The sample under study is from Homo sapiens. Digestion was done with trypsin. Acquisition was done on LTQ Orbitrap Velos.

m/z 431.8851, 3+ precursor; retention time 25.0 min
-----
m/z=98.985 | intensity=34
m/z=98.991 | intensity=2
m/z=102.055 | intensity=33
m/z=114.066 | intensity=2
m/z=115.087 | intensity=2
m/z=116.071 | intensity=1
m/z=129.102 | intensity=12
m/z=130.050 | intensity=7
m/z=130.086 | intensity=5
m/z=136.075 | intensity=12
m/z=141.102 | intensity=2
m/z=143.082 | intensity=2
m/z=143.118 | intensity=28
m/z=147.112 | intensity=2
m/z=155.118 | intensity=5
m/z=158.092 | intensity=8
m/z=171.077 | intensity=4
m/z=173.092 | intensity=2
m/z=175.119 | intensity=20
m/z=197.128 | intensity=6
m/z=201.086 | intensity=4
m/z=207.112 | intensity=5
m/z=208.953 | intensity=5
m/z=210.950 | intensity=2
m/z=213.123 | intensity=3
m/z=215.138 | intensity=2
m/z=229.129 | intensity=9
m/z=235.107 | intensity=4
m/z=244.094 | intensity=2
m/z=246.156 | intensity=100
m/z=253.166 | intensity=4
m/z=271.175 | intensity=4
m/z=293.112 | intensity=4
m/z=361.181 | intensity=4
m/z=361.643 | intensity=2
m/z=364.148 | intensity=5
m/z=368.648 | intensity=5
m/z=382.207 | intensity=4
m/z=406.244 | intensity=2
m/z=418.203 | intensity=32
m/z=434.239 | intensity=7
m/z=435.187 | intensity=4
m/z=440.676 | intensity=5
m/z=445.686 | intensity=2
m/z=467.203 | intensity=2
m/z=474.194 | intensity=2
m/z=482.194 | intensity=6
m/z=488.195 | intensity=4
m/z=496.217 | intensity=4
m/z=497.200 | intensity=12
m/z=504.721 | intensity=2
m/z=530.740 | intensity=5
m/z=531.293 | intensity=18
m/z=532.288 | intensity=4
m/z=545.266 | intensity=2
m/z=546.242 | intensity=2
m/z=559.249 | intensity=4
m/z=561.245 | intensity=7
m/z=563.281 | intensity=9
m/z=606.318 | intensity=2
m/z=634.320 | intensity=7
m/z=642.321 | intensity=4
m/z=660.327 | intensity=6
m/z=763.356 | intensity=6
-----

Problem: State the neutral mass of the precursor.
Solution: M = (m/z − 1.00728) × 3 = 1292.633 Da.

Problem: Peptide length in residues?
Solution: It contains 12 residues.

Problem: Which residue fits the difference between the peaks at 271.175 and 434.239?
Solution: With a residue mass of 163.063, tyrosine (Y) matches the gap of 163.064.

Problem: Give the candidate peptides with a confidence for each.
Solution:
* KAAYEAELGDAR (99%)

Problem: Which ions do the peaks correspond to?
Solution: imm E (102.055); int. AA-CO (115.087); imm Y (136.075); int. AA (143.082); y1-NH3+ (158.092); int. EA-CO (173.092); y1+ (175.119); int. EA (201.086); int. AY-CO (207.112); y2-NH3+ (229.129); int. AY (235.107); int. GDA (244.094); y2+ (246.156); b3-H2O+ (253.166); b3+ (271.175); int. YE (293.112); y3+ (361.181); int. AYE (364.148); a4+ (406.244); y4+ (418.203); b4+ (434.239); int. AAYE (435.187); y5+ (531.293); b5-H2O+ (545.266); b5+ (563.281); b6+ (634.320); y6-H2O+ (642.321); y6+ (660.327); b7+ (763.356)

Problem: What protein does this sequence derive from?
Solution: Prelamin-A/C (LMNA, P02545), residues 78 to 89.

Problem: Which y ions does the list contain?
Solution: y1, y2, y3, y4, y5 and y6.

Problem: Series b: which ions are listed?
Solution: b3, b4, b5, b6 and b7.